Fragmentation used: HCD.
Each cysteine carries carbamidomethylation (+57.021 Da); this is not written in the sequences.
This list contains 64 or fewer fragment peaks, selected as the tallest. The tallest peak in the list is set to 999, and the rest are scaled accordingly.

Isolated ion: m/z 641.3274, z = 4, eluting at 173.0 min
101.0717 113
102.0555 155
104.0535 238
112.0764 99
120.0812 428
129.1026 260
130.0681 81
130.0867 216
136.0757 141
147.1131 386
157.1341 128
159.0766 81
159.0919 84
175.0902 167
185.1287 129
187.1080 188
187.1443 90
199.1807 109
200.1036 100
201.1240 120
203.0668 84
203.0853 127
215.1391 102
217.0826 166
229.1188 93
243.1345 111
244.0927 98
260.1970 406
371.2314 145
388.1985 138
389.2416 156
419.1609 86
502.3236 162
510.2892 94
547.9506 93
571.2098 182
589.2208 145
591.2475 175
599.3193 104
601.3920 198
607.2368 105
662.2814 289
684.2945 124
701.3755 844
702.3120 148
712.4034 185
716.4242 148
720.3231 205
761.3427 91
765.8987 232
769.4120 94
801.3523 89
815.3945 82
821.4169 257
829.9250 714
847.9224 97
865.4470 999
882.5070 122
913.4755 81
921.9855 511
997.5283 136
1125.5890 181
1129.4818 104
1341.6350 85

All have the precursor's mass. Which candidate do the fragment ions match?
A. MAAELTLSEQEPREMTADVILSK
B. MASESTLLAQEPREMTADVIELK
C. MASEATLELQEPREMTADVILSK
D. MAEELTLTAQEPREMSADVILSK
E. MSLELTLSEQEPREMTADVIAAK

The answer is B. Matched b and y fragment ions: 2 for A, 15 for B, 5 for C, 3 for D and 2 for E.

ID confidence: very high, 99%
Ions assigned: y(1) at 147.1131, y(2) at 260.1970, y(3) at 389.2416, y(4) at 502.3236, y(5) at 601.3920, y(6) at 716.4242, y(12)++ at 701.3755, y(13)++ at 765.8987, y(14)++ at 829.9250, y(15)++ at 865.4470, y(16)++ at 921.9855, b(2) at 203.0853, b(4) at 419.1609, b(6) at 607.2368, b(7) at 720.3231, y(1)-H2O at 129.1026, y(1)-NH3 at 130.0867, y(3)-H2O at 371.2314, y(14)-NH3++ at 821.4169, y(16)-NH3++ at 913.4755, b(7)-H2O at 702.3120, b(8)-H2O at 815.3945, a(2) at 175.0902, internal-LA-CO at 157.1341, internal-AS at 159.0766, internal-LA at 185.1287, internal-TL-CO at 187.1443, internal-AQ at 200.1036, internal-TL at 215.1391, internal-SE at 217.0826, internal-IE at 243.1345, immonium Q at 101.0717, immonium E at 102.0555, immonium M at 104.0535